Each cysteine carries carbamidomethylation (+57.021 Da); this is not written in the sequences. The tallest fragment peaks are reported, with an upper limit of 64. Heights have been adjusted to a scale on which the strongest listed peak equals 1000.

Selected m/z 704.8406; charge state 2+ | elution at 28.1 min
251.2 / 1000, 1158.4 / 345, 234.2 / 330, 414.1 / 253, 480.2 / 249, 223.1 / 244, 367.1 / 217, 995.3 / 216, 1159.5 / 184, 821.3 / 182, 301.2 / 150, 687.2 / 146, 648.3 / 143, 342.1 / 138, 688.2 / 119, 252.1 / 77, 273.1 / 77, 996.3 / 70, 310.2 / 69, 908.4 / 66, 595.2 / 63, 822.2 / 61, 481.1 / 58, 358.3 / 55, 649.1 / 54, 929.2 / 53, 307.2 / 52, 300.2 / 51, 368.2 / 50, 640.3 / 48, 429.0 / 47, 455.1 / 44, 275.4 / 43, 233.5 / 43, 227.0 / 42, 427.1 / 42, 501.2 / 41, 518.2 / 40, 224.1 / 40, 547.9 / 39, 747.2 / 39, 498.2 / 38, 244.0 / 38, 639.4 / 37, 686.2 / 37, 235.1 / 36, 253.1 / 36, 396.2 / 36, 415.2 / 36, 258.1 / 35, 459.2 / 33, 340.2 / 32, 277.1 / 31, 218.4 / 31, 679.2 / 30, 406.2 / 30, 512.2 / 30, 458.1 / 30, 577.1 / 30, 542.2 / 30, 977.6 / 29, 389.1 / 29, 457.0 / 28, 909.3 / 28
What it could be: {"LHYSSPEDIGYK": "99%"}
Calculated monoisotopic mass: 1407.6670 Da | Precursor error: -0.3 ppm | Backbone bonds with an ion: 9 of 11 | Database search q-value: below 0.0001 | Protein: Thiamine-monophosphate kinase (thiL, O05514) | Order taken from the database: P6-E7, Y11-K12
What each peak is:
y2	310.2
y3	367.1
y4	480.2
y5	595.2
y7	821.3
y8	908.4
y9	995.3
y9++	498.2
y10	1158.4
y11++	648.3
b2	251.2
b3	414.1
b4	501.2
b8	929.2
b3-H2O	396.2
a2	223.1
y3 13C	368.2
b3 13C	415.2
y4 13C	481.1
y7 13C	822.2
y8 13C	909.3
y9 13C	996.3
y10 13C	1159.5

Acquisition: Sampled organism(s): Bacillus subtilis subsp. subtilis NCIB 3610 = ATCC 6051 = DSM 10. Recorded for this sample: strain: NCIB 3610; material: pellicle biofilm cells; time: 28 h. Protease for the digest: trypsin. Fragmentation type: HCD. Low-resolution MS/MS; allow 0.5 m/z on fragment masses.